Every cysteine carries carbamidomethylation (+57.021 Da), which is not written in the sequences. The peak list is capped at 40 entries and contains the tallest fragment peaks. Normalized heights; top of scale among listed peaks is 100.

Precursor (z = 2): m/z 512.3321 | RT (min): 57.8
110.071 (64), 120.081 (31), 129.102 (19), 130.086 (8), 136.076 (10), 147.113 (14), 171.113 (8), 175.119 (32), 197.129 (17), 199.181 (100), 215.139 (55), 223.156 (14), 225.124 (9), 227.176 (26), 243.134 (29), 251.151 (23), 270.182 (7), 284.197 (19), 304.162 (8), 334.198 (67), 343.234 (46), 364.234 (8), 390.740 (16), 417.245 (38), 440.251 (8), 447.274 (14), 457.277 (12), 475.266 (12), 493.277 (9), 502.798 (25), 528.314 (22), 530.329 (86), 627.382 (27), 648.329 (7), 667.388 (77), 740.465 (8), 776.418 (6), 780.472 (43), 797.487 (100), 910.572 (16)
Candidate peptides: {"IIGLVANPVK": "99%"}
Modifications: none
Theoretical neutral mass: 1022.6488 Da
Share of listed intensity explained: 41%
Backbone bonds with an ion: 8 of 9
Observed mass: 1022.650 Da
Residues the ladder does not order: P8-V9
Explained peaks: 199.181 a2, 797.487 y8, 343.234 y3, 627.382 y6, 227.176 b2, 528.314 y5, 129.102 y1-H2O, 284.197 b3, 197.129 internal PV, 910.572 y9, 447.274 y9-NH3++, 147.113 y1, 457.277 y4, 130.086 y1-NH3, 440.251 y4-NH3, 171.113 internal IG, 740.465 y7, 270.182 internal GLV
Probably mixed in: ELLHLLER, 2+, precursor 511.80. Ions: 175.119 y1, 243.134 b2, 304.162 y2, 417.245 y3, 493.277 b4, 530.329 y4, 667.388 y5, 780.472 y6

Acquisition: The peptides result from digestion with trypsin. Spectra were recorded on Orbitrap Exploris 480 using HCD fragmentation.